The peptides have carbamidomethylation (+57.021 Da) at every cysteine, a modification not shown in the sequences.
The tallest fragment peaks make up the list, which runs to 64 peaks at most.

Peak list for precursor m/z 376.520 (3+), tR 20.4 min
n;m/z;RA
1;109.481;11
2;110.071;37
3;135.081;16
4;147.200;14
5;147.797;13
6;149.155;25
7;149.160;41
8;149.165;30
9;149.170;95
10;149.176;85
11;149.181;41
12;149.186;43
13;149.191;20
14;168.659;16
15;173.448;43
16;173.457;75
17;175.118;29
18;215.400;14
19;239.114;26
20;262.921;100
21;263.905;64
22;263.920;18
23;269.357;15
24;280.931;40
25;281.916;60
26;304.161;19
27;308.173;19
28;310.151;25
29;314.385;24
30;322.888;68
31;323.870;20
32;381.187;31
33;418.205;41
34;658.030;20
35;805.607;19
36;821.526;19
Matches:
#1 ATHAVTENER, probable
Modifications: none
Monoisotopic mass: 1126.5367 Da
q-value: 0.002
Protein: Galactokinase (galK, Q8RHD0)
Location: 272-281
Species: Fusobacterium nucleatum
Stretches of unproven order: A1-H3, V5-E7
Peak labels:
* 418.205 = y3
* 110.071 = imm H
* 381.187 = b4
* 175.118 = y1
* 310.151 = b3
* 304.161 = y2

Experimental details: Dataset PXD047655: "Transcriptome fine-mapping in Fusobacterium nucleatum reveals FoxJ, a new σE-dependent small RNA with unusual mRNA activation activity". The sample was taken from Fusobacterium nucleatum subsp. nucleatum ATCC 23726. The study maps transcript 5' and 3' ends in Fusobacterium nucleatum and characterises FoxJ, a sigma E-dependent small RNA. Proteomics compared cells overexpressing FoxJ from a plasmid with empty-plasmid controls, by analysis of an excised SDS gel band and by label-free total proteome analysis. Conditions of this sample: strain: ATCC 23726; material: cells; genome: NZ_CP028109.1. Peptides were generated by digestion with trypsin. Spectra were acquired by HCD fragmentation; the instrument was Orbitrap Fusion.